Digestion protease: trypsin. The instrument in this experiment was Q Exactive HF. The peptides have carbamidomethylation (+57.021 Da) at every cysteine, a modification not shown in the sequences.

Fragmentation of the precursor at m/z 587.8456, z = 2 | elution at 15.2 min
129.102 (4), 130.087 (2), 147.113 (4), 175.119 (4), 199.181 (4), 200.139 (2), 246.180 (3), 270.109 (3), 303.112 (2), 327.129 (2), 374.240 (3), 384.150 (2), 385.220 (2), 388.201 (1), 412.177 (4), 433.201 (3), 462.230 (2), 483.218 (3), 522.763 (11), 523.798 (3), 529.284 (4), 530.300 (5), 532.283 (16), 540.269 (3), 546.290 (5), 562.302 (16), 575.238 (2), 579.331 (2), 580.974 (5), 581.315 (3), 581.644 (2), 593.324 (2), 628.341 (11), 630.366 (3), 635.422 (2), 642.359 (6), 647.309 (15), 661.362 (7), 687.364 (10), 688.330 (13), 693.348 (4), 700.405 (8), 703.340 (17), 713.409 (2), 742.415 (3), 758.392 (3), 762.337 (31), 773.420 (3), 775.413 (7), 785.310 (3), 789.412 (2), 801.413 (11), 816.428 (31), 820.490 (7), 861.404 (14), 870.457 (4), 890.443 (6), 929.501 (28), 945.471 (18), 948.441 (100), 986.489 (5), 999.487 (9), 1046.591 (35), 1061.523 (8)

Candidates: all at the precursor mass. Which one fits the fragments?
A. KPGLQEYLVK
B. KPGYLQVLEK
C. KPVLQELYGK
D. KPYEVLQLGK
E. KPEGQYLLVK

KPEGQYLLVK, option E. Totals of matched b and y ions: 6 for A, 3 for B, 3 for C, 3 for D and 10 for E.

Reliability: 99%
Fragment annotation:
y1 +K: 147.113
y2 +V: 246.180
y5 +YLL: 635.422
y7 +GQ: 820.490
y9 +PE: 1046.591
y9^2: 523.798
b5: 540.269
b6 +Y: 703.340
b7 +L: 816.428
b8 +L: 929.501
y1-H2O: 129.102
y1-NH3: 130.087
p-NH3^2: 579.331
int. PEGQYL: 688.330